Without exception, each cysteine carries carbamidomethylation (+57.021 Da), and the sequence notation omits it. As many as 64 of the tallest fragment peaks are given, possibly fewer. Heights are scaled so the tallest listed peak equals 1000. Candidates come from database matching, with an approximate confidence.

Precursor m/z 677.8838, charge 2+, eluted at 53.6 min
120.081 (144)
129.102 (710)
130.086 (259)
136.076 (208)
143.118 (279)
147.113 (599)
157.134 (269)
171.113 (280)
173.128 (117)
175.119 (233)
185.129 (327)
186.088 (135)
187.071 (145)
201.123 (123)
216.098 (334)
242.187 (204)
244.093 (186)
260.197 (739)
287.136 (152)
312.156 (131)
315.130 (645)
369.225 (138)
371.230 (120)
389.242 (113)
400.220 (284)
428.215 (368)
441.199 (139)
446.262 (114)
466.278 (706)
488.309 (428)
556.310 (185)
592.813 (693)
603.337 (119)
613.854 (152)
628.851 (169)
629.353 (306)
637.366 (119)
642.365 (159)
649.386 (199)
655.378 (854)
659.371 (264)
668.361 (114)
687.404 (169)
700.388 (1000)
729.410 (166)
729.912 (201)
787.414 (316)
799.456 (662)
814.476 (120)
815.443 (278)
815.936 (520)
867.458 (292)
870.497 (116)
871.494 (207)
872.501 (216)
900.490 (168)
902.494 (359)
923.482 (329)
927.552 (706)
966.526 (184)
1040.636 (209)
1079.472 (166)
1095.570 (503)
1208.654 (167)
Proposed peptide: AGGEIKVPDVELK
How sure: firm
Modified residues: none; Chemical formula: C60H103N15O20; Monoisotopic mass: 1353.7504 Da; Precursor error: +2.0 ppm; Intensity explained: 55%; Cleavages seen: 12 of 12; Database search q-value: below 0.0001; Order not shown by the fragments: none
Marked peaks:
y1 147.113
y2 260.197
y3 389.242
y4 488.309
y5 603.337
y6 700.388
y7 799.456
y8 927.552
y9 1040.636
y11^2 613.854
y12^2 642.365
b3 186.088
b4 315.130
b5 428.215
b6 556.310
b7 655.378
b9 867.458
b10 966.526
b11 1095.570
b12 1208.654
y1-H2O 129.102
y1-NH3 130.086
y2-H2O 242.187
y3-H2O 371.230
b7-H2O 637.366
a4 287.136
int. GE 187.071
int. GGE 244.093
int. VPD 312.156
int. PDVE 441.199
Likely co-fragmented peptide: LASQGDSIGSQLGPIHPPPR, charge 3, m/z 676.36; its peaks: y1 175.119, b2 185.129, y3 369.225, b4 400.220, y4 466.278, y8 870.497

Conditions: Species sampled: Cricetulus griseus. Experimental condition: strain: CHO-K1GS (non-antibody producing); material: cell pellet; medium: CD FortiCHO with 4 mM L-glutamine; treatment: cycloheximide before harvest; dose: 100 µg/ml for 5 min; time: 96 h (exponential phase). Enzymatic digestion was performed using trypsin. Run on Orbitrap Eclipse, fragmented with HCD.